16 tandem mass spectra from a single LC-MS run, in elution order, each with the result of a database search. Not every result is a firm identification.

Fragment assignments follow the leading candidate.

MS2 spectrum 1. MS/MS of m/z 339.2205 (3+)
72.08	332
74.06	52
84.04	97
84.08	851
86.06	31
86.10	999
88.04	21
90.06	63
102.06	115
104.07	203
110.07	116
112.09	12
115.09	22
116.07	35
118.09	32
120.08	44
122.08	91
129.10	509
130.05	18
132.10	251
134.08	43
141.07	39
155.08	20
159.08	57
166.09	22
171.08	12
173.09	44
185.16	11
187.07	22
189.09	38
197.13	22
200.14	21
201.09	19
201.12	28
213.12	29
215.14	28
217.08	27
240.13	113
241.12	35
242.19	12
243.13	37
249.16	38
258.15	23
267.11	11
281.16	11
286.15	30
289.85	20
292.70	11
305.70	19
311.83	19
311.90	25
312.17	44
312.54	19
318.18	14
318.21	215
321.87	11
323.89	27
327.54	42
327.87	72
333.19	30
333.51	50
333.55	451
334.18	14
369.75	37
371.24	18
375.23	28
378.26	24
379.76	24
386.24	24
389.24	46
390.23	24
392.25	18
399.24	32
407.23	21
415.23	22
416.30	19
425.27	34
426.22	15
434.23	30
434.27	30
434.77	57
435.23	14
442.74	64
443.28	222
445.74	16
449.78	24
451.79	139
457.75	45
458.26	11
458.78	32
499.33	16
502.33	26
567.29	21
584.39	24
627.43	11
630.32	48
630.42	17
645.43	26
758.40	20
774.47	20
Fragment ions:
y1 +L 132.10
y3 +KE 389.24
y4 +I 502.33
y5 +K 630.42
y6++ +K 379.76
b2 +KE 258.15
b3 +K 386.24
b5 +KI 627.43
b6++ +K 378.26
y2-H2O 243.13
b2-H2O 240.13
b4-NH3++ 249.16
b5-NH3++ 305.70
b6-NH3++ 369.75
b7-NH3++ 434.27
precursor-NH3+++ 333.55
int. EKKI 499.33
Imm-E-H2O 84.04
Imm-K-NH3 84.08
Imm-L/I 86.10
Imm-E 102.06
Matches:
* KEKKIKEL (confidence 0.90)
Intensity explained: 46%
Stretches of unproven order: K1-E2

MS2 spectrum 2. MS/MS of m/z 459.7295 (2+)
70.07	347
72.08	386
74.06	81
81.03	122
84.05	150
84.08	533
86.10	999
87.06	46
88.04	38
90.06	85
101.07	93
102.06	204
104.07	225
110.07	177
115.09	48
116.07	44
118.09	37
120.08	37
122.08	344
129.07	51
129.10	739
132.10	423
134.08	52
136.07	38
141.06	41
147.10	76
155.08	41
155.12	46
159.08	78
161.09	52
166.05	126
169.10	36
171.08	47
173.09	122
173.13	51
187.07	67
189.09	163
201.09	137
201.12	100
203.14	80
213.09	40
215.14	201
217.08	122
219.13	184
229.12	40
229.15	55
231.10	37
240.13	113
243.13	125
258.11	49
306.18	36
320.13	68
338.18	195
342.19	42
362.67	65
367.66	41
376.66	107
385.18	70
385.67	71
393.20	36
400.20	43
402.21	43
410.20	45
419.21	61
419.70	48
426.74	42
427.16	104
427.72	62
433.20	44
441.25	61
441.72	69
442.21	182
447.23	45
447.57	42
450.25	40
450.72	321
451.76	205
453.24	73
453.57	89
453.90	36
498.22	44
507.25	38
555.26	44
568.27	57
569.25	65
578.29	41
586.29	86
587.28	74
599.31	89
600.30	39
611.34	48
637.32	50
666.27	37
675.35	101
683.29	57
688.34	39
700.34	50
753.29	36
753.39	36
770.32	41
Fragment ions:
y1 +L 132.10
y2 +S 219.13
b2 +VT 201.12
b6 586.29
b3-H2O 240.13
b6-H2O 568.27
b6-NH3 569.25
b7-NH3 683.29
b8-NH3 770.32
a2 173.13
precursor-H2O++ 450.72
Imm-V 72.08
Imm-T 74.06
Imm-L/I 86.10
Imm-N 87.06
Imm-D 88.04
Matches:
* VTGDNVNSL (confidence 0.55)

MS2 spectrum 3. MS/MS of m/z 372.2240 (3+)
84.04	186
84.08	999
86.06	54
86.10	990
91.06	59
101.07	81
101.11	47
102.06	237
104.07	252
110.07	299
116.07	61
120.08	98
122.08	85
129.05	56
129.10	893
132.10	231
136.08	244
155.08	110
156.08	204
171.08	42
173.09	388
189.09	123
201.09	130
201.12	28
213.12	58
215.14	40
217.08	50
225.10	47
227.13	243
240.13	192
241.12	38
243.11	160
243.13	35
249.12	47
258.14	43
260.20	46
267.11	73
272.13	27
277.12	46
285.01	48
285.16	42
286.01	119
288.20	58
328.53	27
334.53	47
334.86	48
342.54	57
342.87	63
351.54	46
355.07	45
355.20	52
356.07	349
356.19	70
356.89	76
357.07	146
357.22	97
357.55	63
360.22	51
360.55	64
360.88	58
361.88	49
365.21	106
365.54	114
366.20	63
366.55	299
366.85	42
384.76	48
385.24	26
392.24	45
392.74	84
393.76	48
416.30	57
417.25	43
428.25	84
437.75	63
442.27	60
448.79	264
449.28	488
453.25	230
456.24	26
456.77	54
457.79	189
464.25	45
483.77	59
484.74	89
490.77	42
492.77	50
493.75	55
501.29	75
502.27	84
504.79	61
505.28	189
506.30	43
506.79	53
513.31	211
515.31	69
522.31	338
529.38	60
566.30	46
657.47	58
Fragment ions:
y1 +L 132.10
y2 +R 288.20
y3 +K 416.30
y4 +L 529.38
y5 +K 657.47
y6++ +E 393.76
y7++ +Q 457.79
y8++ +E 522.31
b2 +AE 201.09
y6-H2O++ 384.76
y7-H2O++ 448.79
y7-NH3++ 449.28
y8-H2O++ 513.31
b8-NH3++ 483.77
a2 173.09
precursor-NH3+++ 366.55
Imm-E-H2O 84.04
Imm-K-NH3 84.08
Imm-L/I 86.10
Imm-Q 101.07
Imm-K 101.11
Imm-E 102.06
Matches:
* AEQEKLKRL (confidence 0.99)
Intensity explained: 43%
Stretches of unproven order: none

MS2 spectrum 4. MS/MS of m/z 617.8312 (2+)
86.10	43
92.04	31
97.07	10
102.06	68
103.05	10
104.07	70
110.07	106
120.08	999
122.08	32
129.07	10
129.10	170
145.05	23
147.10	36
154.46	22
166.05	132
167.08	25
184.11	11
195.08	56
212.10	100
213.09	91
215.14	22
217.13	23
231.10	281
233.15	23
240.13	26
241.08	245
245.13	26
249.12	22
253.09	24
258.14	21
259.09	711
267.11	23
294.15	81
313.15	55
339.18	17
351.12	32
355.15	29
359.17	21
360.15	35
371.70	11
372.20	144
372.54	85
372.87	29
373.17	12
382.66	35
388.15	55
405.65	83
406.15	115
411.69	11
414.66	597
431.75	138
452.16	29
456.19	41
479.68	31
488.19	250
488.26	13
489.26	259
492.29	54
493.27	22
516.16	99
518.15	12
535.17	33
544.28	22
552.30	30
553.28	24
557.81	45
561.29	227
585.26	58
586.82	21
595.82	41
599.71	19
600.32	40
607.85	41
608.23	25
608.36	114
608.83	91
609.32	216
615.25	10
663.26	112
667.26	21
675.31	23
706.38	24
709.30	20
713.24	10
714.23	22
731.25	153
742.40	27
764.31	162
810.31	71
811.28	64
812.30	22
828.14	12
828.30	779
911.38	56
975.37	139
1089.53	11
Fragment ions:
y2 +TL 233.15
y4 +PY 493.27
y6 +GR 706.38
y7++ +R 431.75
y8++ +D 489.26
b2 +KE 258.14
b3 +D 373.17
b6 +RGR 742.40
b6++ 371.70
y2-H2O 215.14
y9-NH3 1089.53
b2-H2O 240.13
precursor-H2O++ 608.83
precursor-NH3++ 609.32
Imm-L/I 86.10
Imm-E 102.06
Matches:
* KEDRGRPYTL (confidence 0.90)
Intensity explained: 12%
Stretches of unproven order: K1-E2, G5-R6, P7-Y8, T9-L10

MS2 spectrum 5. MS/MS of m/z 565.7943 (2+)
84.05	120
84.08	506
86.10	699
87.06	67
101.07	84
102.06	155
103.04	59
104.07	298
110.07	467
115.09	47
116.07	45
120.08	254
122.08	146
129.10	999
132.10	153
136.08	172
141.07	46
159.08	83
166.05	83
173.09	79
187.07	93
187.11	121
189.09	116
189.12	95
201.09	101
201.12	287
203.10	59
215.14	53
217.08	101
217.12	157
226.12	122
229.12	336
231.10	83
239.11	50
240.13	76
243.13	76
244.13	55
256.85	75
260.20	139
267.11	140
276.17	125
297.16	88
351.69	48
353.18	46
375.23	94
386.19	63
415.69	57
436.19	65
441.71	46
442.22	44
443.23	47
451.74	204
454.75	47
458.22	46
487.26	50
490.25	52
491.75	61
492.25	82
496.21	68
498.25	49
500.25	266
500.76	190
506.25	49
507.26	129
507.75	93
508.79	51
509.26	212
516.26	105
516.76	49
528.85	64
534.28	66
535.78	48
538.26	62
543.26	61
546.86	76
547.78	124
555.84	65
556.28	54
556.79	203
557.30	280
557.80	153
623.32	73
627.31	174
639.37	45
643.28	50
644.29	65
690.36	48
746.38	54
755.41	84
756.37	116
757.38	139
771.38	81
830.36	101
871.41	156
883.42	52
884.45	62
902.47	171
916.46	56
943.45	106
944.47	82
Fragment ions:
y1 +L 132.10
y2 +K 260.20
y3 +D 375.23
y4 +D 490.25
y5 +H 627.31
y6 +K 755.41
y7 +F 902.47
y7++ 451.74
y8++ +E 516.26
b2 +VE 229.12
b6 756.37
b7 +D 871.41
b7++ 436.19
b8++ +K 500.25
y7-H2O 884.45
y7-NH3++ 443.23
y8-H2O++ 507.26
y8-NH3++ 507.75
b4-NH3 487.26
b4-NH3++ 244.13
b5-H2O 623.32
a2 201.12
precursor-H2O++ 556.79
int. KHDD 496.21
Imm-E-H2O 84.05
Imm-K-NH3 84.08
Imm-L/I 86.10
Imm-E 102.06
Imm-H 110.07
Imm-F 120.08
precursor-H2O++ M+1 557.30
Matches:
* VEFKHDDKL (confidence 0.99)
Intensity explained: 46%
Stretches of unproven order: none

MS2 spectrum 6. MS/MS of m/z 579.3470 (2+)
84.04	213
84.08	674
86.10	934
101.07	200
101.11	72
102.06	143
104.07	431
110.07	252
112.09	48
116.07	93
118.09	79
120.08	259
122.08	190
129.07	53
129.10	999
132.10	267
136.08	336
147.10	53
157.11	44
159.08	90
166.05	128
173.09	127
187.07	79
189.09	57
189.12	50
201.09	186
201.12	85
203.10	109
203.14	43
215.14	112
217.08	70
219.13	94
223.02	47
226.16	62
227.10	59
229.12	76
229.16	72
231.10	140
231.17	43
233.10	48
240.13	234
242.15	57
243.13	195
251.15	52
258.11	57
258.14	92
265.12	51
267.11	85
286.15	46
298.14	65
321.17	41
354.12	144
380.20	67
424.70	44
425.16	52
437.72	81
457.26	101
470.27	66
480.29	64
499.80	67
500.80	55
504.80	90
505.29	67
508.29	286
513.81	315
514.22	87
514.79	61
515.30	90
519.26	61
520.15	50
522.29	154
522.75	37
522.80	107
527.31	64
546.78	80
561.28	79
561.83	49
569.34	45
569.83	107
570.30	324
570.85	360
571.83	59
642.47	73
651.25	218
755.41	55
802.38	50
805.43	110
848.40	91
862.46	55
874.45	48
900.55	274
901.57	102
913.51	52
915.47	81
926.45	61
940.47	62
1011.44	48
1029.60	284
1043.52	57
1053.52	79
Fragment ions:
y1 +L 132.10
y7 900.55
y8 +E 1029.60
y8++ 515.30
b2 +KE 258.14
b7 913.51
b7++ 457.26
b8++ +L 513.81
b2-H2O 240.13
b8-H2O++ 504.80
b8-NH3++ 505.29
a1 101.11
Imm-E-H2O 84.04
Imm-K-NH3 84.08
Imm-L/I 86.10
Imm-E 102.06
Imm-R-NH3 112.09
Matches:
* KEELRKELL (confidence 0.40)
* KEEEIRKIL (confidence 0.20)

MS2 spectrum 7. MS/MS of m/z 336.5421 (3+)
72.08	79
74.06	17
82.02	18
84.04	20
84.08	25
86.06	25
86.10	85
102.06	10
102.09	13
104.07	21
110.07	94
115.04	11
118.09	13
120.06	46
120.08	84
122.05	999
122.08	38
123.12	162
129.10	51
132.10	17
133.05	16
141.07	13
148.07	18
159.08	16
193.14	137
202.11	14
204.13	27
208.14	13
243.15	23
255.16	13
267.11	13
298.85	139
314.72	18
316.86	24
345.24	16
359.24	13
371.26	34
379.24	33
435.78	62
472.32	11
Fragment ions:
y1 +L 132.10
y3 +AR 359.24
y4 +I 472.32
y5++ +R 314.72
y6++ +L 371.26
y7++ +E 435.78
b2 +HE 267.11
Imm-E-H2O 84.04
Imm-L/I 86.10
Imm-E 102.06
Imm-H 110.07
Matches:
* HELRIARL (confidence 0.90)
Intensity explained: 15%
Stretches of unproven order: A6-R7

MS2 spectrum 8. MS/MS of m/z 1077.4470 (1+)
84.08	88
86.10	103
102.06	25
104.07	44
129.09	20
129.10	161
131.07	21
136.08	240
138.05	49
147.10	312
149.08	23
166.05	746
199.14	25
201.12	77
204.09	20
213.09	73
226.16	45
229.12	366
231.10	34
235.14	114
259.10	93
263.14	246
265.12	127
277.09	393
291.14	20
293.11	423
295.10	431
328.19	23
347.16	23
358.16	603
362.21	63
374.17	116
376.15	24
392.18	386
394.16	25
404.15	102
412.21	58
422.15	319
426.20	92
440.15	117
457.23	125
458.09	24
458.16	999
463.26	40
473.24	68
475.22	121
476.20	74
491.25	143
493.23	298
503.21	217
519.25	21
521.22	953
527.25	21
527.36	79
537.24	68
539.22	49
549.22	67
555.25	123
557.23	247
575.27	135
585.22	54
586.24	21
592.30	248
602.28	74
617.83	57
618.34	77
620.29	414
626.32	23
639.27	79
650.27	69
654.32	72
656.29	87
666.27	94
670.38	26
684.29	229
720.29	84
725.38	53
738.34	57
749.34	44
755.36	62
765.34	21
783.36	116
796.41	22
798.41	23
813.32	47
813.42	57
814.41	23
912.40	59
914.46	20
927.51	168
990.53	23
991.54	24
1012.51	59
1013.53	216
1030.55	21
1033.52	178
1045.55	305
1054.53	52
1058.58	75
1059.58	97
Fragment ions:
y1 +M[Oxidation] 166.05
y2 +E 295.10
y3 +Y 458.16
y4 +V 557.23
y5 +Y 720.29
b2 +VE 229.12
b3 +E 358.16
b4 +Y 521.22
b5 +V 620.29
b6 +Y 783.36
b7 +E 912.40
y2-CH4SO 231.10
y2-H2O 277.09
y3-CH4SO 394.16
y3-H2O 440.15
y4-H2O 539.22
y5-CH4SO 656.29
b4-H2O 503.21
b5-H2O 602.28
b6-H2O 765.34
a2 201.12
a4 493.23
a5 592.30
a6 755.36
int. YV-CO 235.14
int. YV 263.14
int. EY-CO 265.12
int. EY 293.11
int. EYV-H2O 374.17
int. EYV 392.18
int. EEY-H2O 404.15
int. EEY 422.15
int. YVY 426.20
int. EYVY 555.25
Imm-E 102.06
Imm-Y 136.08
Matches:
* VEEYVYEM[Oxidation] (confidence 0.99)
Intensity explained: 66%
Stretches of unproven order: V1-E2

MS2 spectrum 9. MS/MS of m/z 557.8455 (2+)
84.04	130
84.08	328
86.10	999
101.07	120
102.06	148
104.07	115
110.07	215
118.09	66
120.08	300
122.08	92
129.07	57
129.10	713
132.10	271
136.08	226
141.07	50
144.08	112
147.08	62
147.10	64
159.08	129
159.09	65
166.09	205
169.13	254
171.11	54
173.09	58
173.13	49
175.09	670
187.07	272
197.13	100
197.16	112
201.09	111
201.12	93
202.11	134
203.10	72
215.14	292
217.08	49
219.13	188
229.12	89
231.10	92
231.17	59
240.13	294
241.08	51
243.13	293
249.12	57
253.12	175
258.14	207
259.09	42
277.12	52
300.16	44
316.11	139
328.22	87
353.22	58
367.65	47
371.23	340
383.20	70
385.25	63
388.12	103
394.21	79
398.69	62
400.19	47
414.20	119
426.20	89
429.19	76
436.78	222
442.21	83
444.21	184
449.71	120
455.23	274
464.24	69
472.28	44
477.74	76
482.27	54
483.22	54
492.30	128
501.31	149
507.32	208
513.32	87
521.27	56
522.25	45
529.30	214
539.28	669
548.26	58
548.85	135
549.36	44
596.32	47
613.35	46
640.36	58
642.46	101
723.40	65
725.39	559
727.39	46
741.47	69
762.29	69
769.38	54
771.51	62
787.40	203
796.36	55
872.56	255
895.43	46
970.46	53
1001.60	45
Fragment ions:
y1 +L 132.10
y5 642.46
y6 +E 771.51
y7 +T 872.56
y7++ 436.78
y8 +E 1001.60
y8++ 501.31
b2 +LE 243.13
b8++ 492.30
a2 215.14
precursor-H2O++ 548.85
Imm-E-H2O 84.04
Imm-K-NH3 84.08
Imm-L/I 86.10
Imm-E 102.06
Matches:
* LETEKRLLL (confidence 0.99)
Intensity explained: 24%
Stretches of unproven order: K5-L8

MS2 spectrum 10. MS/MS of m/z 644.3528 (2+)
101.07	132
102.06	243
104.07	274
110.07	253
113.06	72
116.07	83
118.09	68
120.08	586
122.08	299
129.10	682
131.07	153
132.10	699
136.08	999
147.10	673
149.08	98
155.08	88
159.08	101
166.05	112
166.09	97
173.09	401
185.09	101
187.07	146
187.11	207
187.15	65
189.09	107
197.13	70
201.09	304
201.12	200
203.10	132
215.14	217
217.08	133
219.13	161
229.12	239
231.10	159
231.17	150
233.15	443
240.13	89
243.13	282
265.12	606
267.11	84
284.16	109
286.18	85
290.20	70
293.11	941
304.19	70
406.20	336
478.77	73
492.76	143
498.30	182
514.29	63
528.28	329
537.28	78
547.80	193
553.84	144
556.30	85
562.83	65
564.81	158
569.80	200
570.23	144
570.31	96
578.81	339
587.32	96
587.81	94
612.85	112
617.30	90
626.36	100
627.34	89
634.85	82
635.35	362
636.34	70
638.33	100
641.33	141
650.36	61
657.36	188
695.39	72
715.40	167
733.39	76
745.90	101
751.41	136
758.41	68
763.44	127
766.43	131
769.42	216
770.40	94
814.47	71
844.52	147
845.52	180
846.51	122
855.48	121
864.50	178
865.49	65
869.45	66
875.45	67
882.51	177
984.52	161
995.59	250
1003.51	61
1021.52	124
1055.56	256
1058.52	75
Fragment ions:
y1 +L 132.10
y2 +T 233.15
y3 +A 304.19
y6 +HAE 641.33
y7 +K 769.42
y8 +L 882.51
y9 +L 995.59
y9++ 498.30
y10++ +E 562.83
b2 +YE 293.11
b3 +L 406.20
b7 855.48
b8 +E 984.52
b8++ 492.76
b9 +A 1055.56
b9++ 528.28
b10++ +T 578.81
y2-H2O 215.14
y3-H2O 286.18
y7-H2O 751.41
y8-H2O 864.50
y8-NH3 865.49
b6-H2O 766.43
b10-H2O++ 569.80
a2 265.12
precursor-H2O++ 635.35
int. AT-H2O 155.08
int. AT 173.09
int. AE 201.09
int. EL 243.13
Imm-E 102.06
Imm-H 110.07
Imm-Y 136.08
Matches:
* YELLKHAEATL (confidence 0.99)
Intensity explained: 50%
Stretches of unproven order: H6-A7

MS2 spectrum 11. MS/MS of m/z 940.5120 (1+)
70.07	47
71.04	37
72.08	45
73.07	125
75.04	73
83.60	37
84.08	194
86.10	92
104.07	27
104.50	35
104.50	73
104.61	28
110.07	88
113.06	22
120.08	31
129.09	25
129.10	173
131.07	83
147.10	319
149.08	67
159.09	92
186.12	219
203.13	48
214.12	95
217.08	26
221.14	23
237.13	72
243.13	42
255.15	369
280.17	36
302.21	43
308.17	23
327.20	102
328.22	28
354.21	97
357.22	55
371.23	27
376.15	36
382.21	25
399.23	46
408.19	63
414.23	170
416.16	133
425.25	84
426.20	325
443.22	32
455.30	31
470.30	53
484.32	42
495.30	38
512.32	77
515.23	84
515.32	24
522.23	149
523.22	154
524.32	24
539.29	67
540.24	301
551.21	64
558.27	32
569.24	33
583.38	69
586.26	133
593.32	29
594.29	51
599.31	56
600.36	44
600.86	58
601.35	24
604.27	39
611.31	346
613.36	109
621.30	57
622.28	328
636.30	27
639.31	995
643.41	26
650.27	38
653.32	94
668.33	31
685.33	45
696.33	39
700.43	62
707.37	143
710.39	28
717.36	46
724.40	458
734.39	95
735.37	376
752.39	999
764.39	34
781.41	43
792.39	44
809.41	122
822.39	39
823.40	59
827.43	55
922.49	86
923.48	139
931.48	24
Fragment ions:
y3 +IGL 302.21
y5 +NV 515.32
y6 +K 643.41
y7 +G 700.43
b4 426.20
b5 +N 540.24
b6 +V 639.31
b7 +I 752.39
b4-H2O 408.19
b5-H2O 522.23
b5-NH3 523.22
b6-H2O 621.30
b6-NH3 622.28
b7-H2O 734.39
b7-NH3 735.37
b8-NH3 792.39
a6 611.31
a7 724.40
precursor-H2O 922.49
precursor-NH3 923.48
int. GK 186.12
int. NV 214.12
int. NVI 327.20
int. GKNV 399.23
int. KNVI 455.30
Imm-V 72.08
Imm-K-NH3 84.08
Imm-L/I 86.10
Matches:
* [Gln->pyro-Glu]-QEGKNVIGL (confidence 0.99)
Intensity explained: 56%
Stretches of unproven order: Q1-E2, G8-L9
Likely interfering peptide: NDWVAVHV [z=1] - y2 255.15, y3 354.21, b3 416.16, y4 425.25, b4 515.23, y5 524.32, b5 586.26, b6 685.33, b7 822.39

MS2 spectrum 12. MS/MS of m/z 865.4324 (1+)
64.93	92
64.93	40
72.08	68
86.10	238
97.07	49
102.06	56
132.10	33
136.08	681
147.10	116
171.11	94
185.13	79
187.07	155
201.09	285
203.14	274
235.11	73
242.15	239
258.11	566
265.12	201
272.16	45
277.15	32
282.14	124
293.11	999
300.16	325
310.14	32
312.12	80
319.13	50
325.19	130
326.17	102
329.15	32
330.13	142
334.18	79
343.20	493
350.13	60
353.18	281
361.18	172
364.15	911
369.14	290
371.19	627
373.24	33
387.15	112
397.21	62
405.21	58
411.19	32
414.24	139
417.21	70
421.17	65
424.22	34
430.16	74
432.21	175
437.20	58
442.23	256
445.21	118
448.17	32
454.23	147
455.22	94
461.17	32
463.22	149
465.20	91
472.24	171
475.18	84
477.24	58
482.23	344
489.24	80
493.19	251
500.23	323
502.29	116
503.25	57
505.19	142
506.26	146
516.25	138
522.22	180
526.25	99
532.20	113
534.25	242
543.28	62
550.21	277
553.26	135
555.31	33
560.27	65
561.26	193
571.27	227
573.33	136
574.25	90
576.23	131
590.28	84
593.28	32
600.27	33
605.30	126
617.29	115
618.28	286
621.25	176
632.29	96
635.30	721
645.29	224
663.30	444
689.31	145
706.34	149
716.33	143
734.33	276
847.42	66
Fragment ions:
y1 +L 132.10
y2 +A 203.14
y4 +GL 373.24
y5 +E 502.29
y6 +A 573.33
b2 +YE 293.11
b3 +A 364.15
b4 +E 493.19
b5 +G 550.21
b6 +L 663.30
b7 +A 734.33
y2-H2O 185.13
y6-H2O 555.31
b4-H2O 475.18
b5-H2O 532.20
b6-H2O 645.29
b7-H2O 716.33
a2 265.12
a4 465.20
a5 522.22
a6 635.30
a7 706.34
precursor-H2O 847.42
int. GLA 242.15
int. AEG 258.11
int. EGL-H2O 282.14
int. EGL 300.16
int. EAE-H2O 312.12
int. EAE 330.13
int. AEGL 371.19
int. EAEG 387.15
Imm-L/I 86.10
Imm-E 102.06
Imm-Y 136.08
Matches:
* YEAEGLAL (confidence 0.99)
Intensity explained: 53%
Stretches of unproven order: Y1-E2

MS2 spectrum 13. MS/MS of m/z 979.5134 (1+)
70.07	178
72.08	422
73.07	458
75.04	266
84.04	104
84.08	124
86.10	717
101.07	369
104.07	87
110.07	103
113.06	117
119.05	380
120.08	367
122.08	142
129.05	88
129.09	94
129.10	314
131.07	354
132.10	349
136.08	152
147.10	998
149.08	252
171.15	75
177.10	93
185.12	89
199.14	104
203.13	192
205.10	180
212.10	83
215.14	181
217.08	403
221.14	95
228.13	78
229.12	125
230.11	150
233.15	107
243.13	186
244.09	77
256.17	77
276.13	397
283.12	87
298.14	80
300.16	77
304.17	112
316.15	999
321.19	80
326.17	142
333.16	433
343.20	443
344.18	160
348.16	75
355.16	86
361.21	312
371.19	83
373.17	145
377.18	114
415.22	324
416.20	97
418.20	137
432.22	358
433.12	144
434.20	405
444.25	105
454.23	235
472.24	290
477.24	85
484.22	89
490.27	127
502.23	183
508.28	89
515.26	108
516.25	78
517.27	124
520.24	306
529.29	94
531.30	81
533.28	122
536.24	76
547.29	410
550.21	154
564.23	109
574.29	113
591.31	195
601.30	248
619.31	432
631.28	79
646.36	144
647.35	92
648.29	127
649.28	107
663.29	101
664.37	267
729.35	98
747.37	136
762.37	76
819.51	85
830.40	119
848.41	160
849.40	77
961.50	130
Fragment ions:
y1 +L 132.10
y2 +T 233.15
y3 +Q 361.21
y4 +F 508.28
y6 +VG 664.37
b2 +SE 217.08
b3 +V 316.15
b4 +V 415.22
b5 +G 472.24
b6 +F 619.31
b7 +Q 747.37
b8 +T 848.41
y2-H2O 215.14
y3-H2O 343.20
y4-H2O 490.27
y5-H2O 547.29
y6-H2O 646.36
b5-H2O 454.23
b6-H2O 601.30
b7-H2O 729.35
b8-H2O 830.40
a6 591.31
precursor-H2O 961.50
int. VVG 256.17
int. VGF 304.17
int. GFQ 333.16
int. FQT 377.18
int. VGFQ 432.22
int. GFQT 434.20
Imm-V 72.08
Imm-E-H2O 84.04
Imm-L/I 86.10
Imm-Q 101.07
Imm-F 120.08
Matches:
* SEVVGFQTL (confidence 0.99)
Intensity explained: 49%
Stretches of unproven order: S1-E2

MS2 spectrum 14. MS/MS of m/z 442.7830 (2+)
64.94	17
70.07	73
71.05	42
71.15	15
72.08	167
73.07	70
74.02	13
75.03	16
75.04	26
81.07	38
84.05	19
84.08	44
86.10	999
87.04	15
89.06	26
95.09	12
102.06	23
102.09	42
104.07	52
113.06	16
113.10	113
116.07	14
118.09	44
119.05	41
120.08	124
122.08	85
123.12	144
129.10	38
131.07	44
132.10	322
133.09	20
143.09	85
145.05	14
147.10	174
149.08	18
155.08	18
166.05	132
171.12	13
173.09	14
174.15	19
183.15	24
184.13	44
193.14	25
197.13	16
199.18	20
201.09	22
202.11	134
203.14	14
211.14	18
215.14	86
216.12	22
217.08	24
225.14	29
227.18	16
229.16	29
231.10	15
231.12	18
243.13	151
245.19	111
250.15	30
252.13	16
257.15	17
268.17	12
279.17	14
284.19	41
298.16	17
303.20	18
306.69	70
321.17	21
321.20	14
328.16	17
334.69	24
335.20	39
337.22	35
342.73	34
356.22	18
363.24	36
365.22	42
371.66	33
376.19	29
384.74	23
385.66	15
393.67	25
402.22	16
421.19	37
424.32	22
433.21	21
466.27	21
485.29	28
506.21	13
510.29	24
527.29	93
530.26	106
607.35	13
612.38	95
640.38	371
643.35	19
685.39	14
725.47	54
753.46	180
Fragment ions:
y1 +L 132.10
y2 +L 245.19
b5 527.29
b6 +I 640.38
b7 +L 753.46
y2-H2O 227.18
a6 612.38
a7 725.47
Imm-E-H2O 84.05
Imm-L/I 86.10
Imm-E 102.06
Matches:
* GERLAILL (confidence 0.75)
Likely interfering peptide: LELPGPLM[Oxidation] [z=2] - y1 166.05, b2 243.13, b3 356.22, y3 376.19, y4 433.21, b5 510.29, y5 530.26, b6 607.35, y6 643.35

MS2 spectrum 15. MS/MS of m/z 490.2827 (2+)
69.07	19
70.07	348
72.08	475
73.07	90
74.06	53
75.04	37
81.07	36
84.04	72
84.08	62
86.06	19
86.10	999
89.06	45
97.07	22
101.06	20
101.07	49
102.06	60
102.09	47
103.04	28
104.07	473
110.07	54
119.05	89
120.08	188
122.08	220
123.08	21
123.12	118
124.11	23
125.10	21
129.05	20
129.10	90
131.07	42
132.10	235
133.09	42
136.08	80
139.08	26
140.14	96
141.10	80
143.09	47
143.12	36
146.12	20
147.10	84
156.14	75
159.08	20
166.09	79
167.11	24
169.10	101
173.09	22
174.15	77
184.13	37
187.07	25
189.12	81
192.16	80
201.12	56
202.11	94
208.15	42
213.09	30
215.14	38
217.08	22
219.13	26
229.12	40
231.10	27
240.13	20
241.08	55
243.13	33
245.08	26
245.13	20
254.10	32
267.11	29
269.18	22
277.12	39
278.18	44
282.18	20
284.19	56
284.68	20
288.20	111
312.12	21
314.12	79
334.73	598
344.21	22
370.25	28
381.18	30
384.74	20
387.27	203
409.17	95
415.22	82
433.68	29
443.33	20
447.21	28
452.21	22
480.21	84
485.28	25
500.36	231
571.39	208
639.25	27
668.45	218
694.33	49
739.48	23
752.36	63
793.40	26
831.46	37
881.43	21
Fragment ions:
y1 +L 132.10
y2 +R 288.20
y3 +V 387.27
y4 +L 500.36
y5 +A 571.39
y6 +P 668.45
y6++ 334.73
y7 +A 739.48
y7++ 370.25
b2 +[Gln->pyro-Glu]-QE 241.08
b3 +A 312.12
b4 +P 409.17
b5 +A 480.21
a1 84.04
a2 213.09
a4 381.18
a5 452.21
int. AP-CO 141.10
int. AP 169.10
int. APA 240.13
int. PAL 282.18
Imm-P 70.07
Imm-V 72.08
Imm-L/I 86.10
Imm-Q 101.07
Imm-E 102.06
Matches:
* [Gln->pyro-Glu]-QEAPALVRL (confidence 0.99)
Intensity explained: 53%
Stretches of unproven order: Q1-E2

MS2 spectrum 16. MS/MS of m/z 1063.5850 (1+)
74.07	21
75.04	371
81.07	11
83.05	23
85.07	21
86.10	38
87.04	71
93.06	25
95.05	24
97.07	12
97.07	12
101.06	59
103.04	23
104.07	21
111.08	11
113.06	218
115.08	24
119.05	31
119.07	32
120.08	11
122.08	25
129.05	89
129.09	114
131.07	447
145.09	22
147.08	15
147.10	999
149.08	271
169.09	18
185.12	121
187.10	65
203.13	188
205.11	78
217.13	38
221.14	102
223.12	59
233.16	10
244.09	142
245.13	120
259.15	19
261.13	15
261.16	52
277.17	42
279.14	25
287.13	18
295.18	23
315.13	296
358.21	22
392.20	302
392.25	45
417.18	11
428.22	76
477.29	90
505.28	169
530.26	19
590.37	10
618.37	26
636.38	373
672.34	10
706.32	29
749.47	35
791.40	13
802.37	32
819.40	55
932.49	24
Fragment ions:
y3 +FLL 392.25
y5 +PF 636.38
y6 +L 749.47
b2 +NE 244.09
b3 +A 315.13
b4 +L 428.22
b6 +PF 672.34
b7 +F 819.40
b8 +L 932.49
b7-NH3 802.37
a3 287.13
Imm-L/I 86.10
Imm-F 120.08
Matches:
* NEALPFFLL (confidence 0.99)
Intensity explained: 20%
Stretches of unproven order: N1-E2, P5-F6

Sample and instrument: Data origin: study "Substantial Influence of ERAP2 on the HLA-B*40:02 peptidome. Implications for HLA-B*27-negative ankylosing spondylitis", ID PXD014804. Biological source: Homo sapiens. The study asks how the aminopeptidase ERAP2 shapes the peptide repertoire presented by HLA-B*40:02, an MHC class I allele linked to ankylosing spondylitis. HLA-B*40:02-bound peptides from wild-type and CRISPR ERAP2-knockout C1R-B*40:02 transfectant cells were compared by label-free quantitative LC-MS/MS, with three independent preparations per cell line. Recorded for this sample: strain: HMy2.C1R transfected with HLA-B*40:02; material: B lymphoblastoid cells; extract: HLA class I-bound peptides (W6/32 immunoaffinity, acid elution). Proteolytic digestion was not part of the sample preparation. Acquisition details: instrument Q Exactive, fragmentation HCD.